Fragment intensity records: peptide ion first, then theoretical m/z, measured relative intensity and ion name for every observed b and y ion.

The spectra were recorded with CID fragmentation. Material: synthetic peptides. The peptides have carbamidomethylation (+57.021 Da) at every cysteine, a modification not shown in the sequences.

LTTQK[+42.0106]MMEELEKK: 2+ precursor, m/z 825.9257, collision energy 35
BEGIN PEAKS
275.208|170 <y2>
373.199|20 <b6++>
388.213|20 <y6++>
404.250|120 <y3>
438.720|20 <b7++>
444.245|20 <b4>
503.241|50 <b8++>
517.334|180 <y4>
519.254|10 <y8++>
567.762|30 <b9++>
604.307|70 <y9++>
614.351|190 <b5>
624.304|20 <b10++>
646.377|400 <y5>
668.336|210 <y10++>
688.825|50 <b11++>
718.860|1000 <y11++>
745.391|90 <b6>
752.873|110 <b12++>
769.384|440 <y12++>
775.420|310 <y6>
876.432|70 <b7>
906.460|510 <y7>
1005.474|90 <b8>
1037.501|920 <y8>
1134.517|120 <b9>
1207.606|540 <y9>
1247.601|130 <b10>
1335.665|240 <y10>
1376.644|240 <b11>
1436.712|120 <y11>
1504.739|70 <b12>
1537.760|20 <y12>
END PEAKS

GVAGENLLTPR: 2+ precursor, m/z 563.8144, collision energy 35
BEGIN PEAKS
175.119|53 <y1>
228.134|42 <b3>
272.172|684 <y2>
285.156|53 <b4>
300.197|11 <y5++>
357.219|21 <y6++>
373.219|1000 <y3>
414.198|53 <b5>
421.740|21 <y7++>
450.251|126 <y8++>
486.303|726 <y4>
528.241|116 <b6>
535.304|263 <y10++>
599.388|95 <y5>
641.325|137 <b7>
713.430|179 <y6>
754.409|516 <b8>
842.473|53 <y7>
855.457|547 <b9>
899.495|168 <y8>
952.510|21 <b10>
970.532|74 <y9>
END PEAKS

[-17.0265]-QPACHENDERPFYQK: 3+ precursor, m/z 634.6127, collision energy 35
BEGIN PEAKS
419.732|70 <y6++>
438.235|10 <y3>
484.253|1000 <y7++>
541.767|60 <y8++>
577.219|40 <b5>
598.788|60 <y9++>
610.741|50 <b10++>
659.267|20 <b11++>
663.310|50 <y10++>
682.356|60 <y5>
706.261|50 <b6>
731.839|190 <y11++>
732.802|150 <b12++>
811.854|20 <y12++>
814.333|200 <b13++>
820.304|20 <b7>
838.457|10 <y6>
847.373|50 <y13++>
878.363|360 <b14++>
935.331|550 <b8>
967.500|10 <y7>
1064.374|20 <b9>
1220.475|10 <b10>
END PEAKS

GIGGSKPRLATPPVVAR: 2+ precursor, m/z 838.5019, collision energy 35
BEGIN PEAKS
285.156|26 <b4>
345.224|53 <y3>
372.188|105 <b5>
444.293|53 <y4>
462.287|26 <y9++>
500.283|105 <b6>
519.806|53 <b11++>
540.338|53 <y10++>
541.346|79 <y5>
568.333|132 <b12++>
588.864|500 <y11++>
597.336|53 <b7>
616.859|132 <b13++>
638.398|1000 <y6>
652.912|447 <y12++>
666.393|447 <b14++>
696.428|184 <y13++>
715.928|447 <b15++>
724.938|158 <y14++>
739.446|368 <y7>
751.446|158 <b16++>
753.437|605 <b8>
809.991|132 <y16++>
810.483|658 <y8>
866.521|132 <b9>
923.567|684 <y9>
937.558|237 <b10>
1038.605|658 <b11>
1079.668|26 <y10>
1135.658|132 <b12>
1176.721|79 <y11>
1232.711|79 <b13>
1304.816|105 <y12>
1331.779|316 <b14>
1430.848|237 <b15>
1501.885|947 <b16>
END PEAKS

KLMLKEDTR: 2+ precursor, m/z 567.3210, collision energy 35
BEGIN PEAKS
175.119|94 <y1>
276.167|781 <y2>
446.731|31 <y7++>
486.311|62 <b4>
503.273|188 <y8++>
520.236|62 <y4>
614.406|62 <b5>
648.331|94 <y5>
761.415|94 <y6>
858.475|1000 <b7>
892.456|125 <y7>
959.523|62 <b8>
1005.540|31 <y8>
END PEAKS

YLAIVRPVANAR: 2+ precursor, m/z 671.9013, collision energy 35
BEGIN PEAKS
246.156|20 <y2>
277.155|340 <b2>
314.182|20 <y6++>
348.192|330 <b3>
360.199|20 <y3>
392.233|30 <y7++>
431.236|50 <y4>
441.767|70 <y8++>
461.276|70 <b4>
498.309|60 <y9++>
530.305|30 <y5>
533.828|90 <y10++>
549.327|20 <b10++>
560.344|30 <b5>
590.370|30 <y11++>
627.357|1000 <y6>
716.445|300 <b6>
783.458|30 <y7>
882.527|40 <y8>
912.567|100 <b8>
983.604|90 <b9>
995.611|20 <y9>
1066.648|20 <y10>
1097.647|140 <b10>
1168.684|260 <b11>
END PEAKS

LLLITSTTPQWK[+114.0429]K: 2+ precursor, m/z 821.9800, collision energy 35
BEGIN PEAKS
340.259|210 <b3>
389.251|100 <y2>
453.344|70 <b4>
501.772|20 <y7++>
545.288|40 <y8++>
554.391|90 <b5>
575.330|130 <y3>
595.812|60 <y9++>
641.423|50 <b6>
652.354|220 <y10++>
703.389|30 <y4>
708.896|310 <y11++>
742.471|40 <b7>
765.438|100 <y12++>
800.441|1000 <y5>
843.519|40 <b8>
901.489|360 <y6>
1002.537|280 <y7>
1068.630|20 <b10>
1089.569|470 <y8>
1190.616|700 <y9>
1254.709|30 <b11>
1303.700|120 <y10>
1416.785|20 <y11>
1496.847|100 <b12>
END PEAKS

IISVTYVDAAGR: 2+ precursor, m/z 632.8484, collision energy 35
BEGIN PEAKS
227.175|140 <b2>
232.140|70 <y2>
303.178|50 <y3>
314.207|60 <b3>
374.215|100 <y4>
413.276|60 <b4>
426.714|20 <y8++>
476.248|20 <y9++>
489.242|270 <y5>
514.324|110 <b5>
519.764|70 <y10++>
576.306|60 <y11++>
588.310|400 <y6>
677.387|90 <b6>
751.373|470 <y7>
776.455|60 <b7>
852.421|740 <y8>
891.482|60 <b8>
951.489|120 <y9>
962.519|20 <b9>
1033.556|60 <b10>
1038.521|1000 <y10>
1090.578|20 <b11>
1151.605|10 <y11>
END PEAKS

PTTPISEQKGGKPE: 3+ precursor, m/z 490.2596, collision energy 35
BEGIN PEAKS
199.108|100 <b2>
215.618|12 <y4++>
245.113|175 <y2>
300.155|62 <b3>
308.177|25 <y6++>
372.206|112 <y7++>
373.208|25 <y3>
430.230|175 <y4>
436.727|75 <y8++>
480.243|188 <y9++>
510.292|50 <b5>
520.275|25 <b10++>
536.785|88 <y10++>
548.785|25 <b11++>
585.312|1000 <y11++>
597.324|75 <b6>
612.833|100 <b12++>
615.346|50 <y6>
635.836|725 <y12++>
686.359|513 <y13++>
726.367|38 <b7>
743.405|25 <y7>
854.425|25 <b8>
959.479|38 <y9>
END PEAKS

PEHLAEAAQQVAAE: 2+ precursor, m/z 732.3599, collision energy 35
BEGIN PEAKS
219.098|30 <y2>
227.103|10 <b2>
290.135|50 <y3>
364.162|20 <b3>
389.203|60 <y4>
410.203|50 <b8++>
474.233|50 <b9++>
477.246|50 <b4>
517.262|90 <y5>
538.262|260 <b10++>
548.283|140 <b5>
587.796|550 <b11++>
619.312|40 <y12++>
623.315|910 <b12++>
645.320|190 <y6>
658.833|1000 <b13++>
677.325|320 <b6>
716.357|130 <y7>
748.362|230 <b7>
787.394|90 <y8>
819.400|290 <b8>
916.437|70 <y9>
947.458|200 <b9>
987.474|40 <y10>
1075.517|160 <b10>
1100.558|20 <y11>
1174.585|300 <b11>
1245.622|70 <b12>
1316.659|10 <b13>
END PEAKS

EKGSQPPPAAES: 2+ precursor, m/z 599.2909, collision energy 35
BEGIN PEAKS
235.092|30 <y2>
306.130|20 <y3>
362.685|20 <b7++>
377.167|10 <y4>
402.198|20 <b4>
446.730|20 <b9++>
474.219|220 <y5>
482.248|90 <b10++>
530.257|360 <b5>
534.770|30 <y11++>
546.770|660 <b11++>
571.272|540 <y6>
627.310|300 <b6>
668.325|1000 <y7>
724.362|50 <b7>
796.384|40 <y8>
821.415|70 <b8>
892.452|120 <b9>
940.437|50 <y10>
963.489|130 <b10>
1092.532|20 <b11>
END PEAKS

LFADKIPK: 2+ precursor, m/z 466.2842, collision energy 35
BEGIN PEAKS
147.113|30 <y1>
243.176|20 <y4++>
244.166|190 <y2>
261.160|250 <b2>
332.197|40 <b3>
336.208|60 <y6++>
357.250|60 <y3>
393.231|10 <b7++>
409.742|340 <y7++>
447.224|100 <b4>
485.345|110 <y4>
575.319|70 <b5>
600.372|130 <y5>
671.409|1000 <y6>
688.403|250 <b6>
785.456|60 <b7>
818.477|90 <y7>
END PEAKS

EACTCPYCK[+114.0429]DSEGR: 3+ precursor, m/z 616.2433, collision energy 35
BEGIN PEAKS
201.087|10 <b2>
232.140|120 <y2>
361.118|70 <b3>
403.194|280 <y6++>
448.215|230 <y4>
462.165|30 <b4>
483.209|510 <y7++>
563.242|280 <y5>
564.741|170 <y8++>
642.744|10 <b9++>
693.282|1000 <y10++>
700.257|20 <b10++>
719.249|20 <b6>
743.806|960 <y11++>
805.380|100 <y6>
808.295|30 <b12++>
823.821|280 <y12++>
836.805|20 <b13++>
859.340|30 <y13++>
882.312|10 <b7>
965.411|130 <y7>
1128.474|30 <y8>
END PEAKS